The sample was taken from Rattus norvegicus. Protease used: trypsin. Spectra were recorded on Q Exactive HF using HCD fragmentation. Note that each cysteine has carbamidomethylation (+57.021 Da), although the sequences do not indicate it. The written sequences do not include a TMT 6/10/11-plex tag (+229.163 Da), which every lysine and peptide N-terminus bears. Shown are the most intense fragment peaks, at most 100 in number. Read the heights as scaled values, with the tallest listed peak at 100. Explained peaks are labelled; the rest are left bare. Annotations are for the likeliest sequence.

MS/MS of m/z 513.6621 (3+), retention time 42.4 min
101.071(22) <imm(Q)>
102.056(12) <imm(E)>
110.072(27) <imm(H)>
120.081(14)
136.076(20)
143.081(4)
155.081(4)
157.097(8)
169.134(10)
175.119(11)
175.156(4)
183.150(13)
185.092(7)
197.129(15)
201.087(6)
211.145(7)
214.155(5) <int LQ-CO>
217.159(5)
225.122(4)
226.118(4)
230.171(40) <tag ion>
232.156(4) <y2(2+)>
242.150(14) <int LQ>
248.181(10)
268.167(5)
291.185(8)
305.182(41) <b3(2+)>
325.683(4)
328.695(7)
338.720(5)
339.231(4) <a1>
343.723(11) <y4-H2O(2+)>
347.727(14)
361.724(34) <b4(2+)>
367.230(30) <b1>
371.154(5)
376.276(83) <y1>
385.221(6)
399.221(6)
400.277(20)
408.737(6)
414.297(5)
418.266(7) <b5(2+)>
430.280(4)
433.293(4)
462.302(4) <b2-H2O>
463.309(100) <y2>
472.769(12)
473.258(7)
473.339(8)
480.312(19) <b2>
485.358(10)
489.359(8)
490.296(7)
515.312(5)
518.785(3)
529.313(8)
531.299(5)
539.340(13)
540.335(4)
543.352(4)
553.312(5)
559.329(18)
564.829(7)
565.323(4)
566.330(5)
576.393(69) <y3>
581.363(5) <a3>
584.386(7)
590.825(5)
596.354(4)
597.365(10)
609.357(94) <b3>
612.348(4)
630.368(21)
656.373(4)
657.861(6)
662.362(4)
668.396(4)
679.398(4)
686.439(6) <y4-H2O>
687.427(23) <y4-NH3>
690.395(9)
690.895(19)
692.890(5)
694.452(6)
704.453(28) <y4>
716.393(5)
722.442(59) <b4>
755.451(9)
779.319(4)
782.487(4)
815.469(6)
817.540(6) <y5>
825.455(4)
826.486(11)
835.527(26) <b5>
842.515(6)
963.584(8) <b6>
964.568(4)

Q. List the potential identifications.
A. HLEILQLSK
Est. probability: 99%

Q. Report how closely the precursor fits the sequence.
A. The error is +3.1 ppm, given a calculated m/z of 513.6605.

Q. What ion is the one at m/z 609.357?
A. Identity of m/z 609.357: b3 - the first 3 residues (HLE), charge 1+.

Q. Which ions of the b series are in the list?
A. b1, b2, b3, b4, b5 and b6.